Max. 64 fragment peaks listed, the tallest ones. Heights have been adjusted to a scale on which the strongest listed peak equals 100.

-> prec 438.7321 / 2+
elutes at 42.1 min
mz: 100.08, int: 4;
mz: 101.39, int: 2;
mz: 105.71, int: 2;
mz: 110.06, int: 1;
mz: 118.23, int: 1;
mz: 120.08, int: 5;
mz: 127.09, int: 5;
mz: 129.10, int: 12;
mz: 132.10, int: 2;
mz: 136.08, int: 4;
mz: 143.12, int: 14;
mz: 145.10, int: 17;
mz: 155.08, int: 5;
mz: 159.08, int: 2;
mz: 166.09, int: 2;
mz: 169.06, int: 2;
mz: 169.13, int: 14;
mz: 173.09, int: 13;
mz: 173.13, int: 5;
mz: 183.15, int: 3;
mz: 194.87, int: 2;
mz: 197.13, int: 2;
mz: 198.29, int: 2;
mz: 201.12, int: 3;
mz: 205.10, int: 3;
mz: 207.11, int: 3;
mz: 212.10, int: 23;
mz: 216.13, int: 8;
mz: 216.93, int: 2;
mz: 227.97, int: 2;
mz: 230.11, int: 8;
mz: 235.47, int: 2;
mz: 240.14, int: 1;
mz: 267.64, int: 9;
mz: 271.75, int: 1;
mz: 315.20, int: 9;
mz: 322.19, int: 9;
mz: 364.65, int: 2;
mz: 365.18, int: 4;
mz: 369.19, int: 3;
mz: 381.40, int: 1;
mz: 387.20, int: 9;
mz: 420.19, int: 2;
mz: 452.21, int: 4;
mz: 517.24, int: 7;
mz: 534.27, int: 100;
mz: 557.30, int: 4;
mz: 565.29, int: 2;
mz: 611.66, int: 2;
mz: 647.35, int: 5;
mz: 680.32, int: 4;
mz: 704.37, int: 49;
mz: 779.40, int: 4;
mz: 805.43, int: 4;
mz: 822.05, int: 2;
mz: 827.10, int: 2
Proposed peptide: ATGIPDRF
Estimated probability: 99%
Modified residues: none
Formula: C39H61N11O12
Monoisotopic mass: 875.4501 Da
Backbone bonds with an ion: 6 of 7
Order taken from the database: P5-D6
Peak labels:
m/z 166.09: y1
m/z 322.19: y2
m/z 534.27: y4
m/z 267.64: y4^2
m/z 647.35: y5
m/z 704.37: y6
m/z 805.43: y7
m/z 173.09: b2
m/z 230.11: b3
m/z 420.19: y3-17
m/z 517.24: y4-17
m/z 155.08: b2-18
m/z 212.10: b3-18
m/z 145.10: a2
m/z 159.08: internal TG
m/z 120.08: Imm-F

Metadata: The sample was taken from Homo sapiens. Fragmentation type: HCD.